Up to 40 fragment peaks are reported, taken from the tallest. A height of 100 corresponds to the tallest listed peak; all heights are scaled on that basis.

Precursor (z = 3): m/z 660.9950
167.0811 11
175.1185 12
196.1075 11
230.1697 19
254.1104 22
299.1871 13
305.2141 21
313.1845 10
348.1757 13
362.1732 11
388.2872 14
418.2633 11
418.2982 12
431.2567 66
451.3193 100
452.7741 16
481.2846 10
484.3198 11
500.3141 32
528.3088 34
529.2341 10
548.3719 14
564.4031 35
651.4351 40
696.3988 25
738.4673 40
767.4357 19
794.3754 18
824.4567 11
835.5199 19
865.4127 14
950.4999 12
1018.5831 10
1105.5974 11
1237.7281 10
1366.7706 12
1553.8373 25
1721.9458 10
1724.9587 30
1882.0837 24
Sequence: (tmtpro)-GS(ph)PPAAGGS(ph)PSSLK(tmtpro)
Match confidence: near certain, 99%
Modifications: a TMTpro tag on the N-terminus, phosphorylation on S2, phosphorylation on S9 and a TMTpro tag on K14
Theoretical neutral mass: 1979.9616 Da
Precursor mass error: +0.8 ppm
Cleavages seen: 8 of 13
Source protein: Krueppel-like factor 3 (Klf3, Q60980)
Species: Mus musculus
Precursor neutral mass: 1979.963 Da
What each peak is: 451.3193 [y1 +K(tmtpro)] | 564.4031 [y2 +L] | 651.4351 [y3 +S] | 738.4673 [y4 +S] | 835.5199 [y5 +P] | 418.2633 [y5++] | 529.2341 [b2 +(tmtpro)-GS(ph)] | 794.3754 [b5 +PPA] | 865.4127 [b6 +A] | 452.7741 [y6-H3PO4++] | 481.2846 [y7-H3PO4++] | 1018.5831 [y8-H3PO4] | 431.2567 [b2-H3PO4] | 528.3088 [b3-H3PO4] | 696.3988 [b5-H3PO4] | 767.4357 [b6-H3PO4] | 824.4567 [b7-H3PO4] | 305.2141 [whole tag]

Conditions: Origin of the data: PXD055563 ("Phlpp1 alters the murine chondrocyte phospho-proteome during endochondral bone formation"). Organism of origin: Mus musculus. The digestion used trypsin. MS used: Orbitrap Fusion Lumos.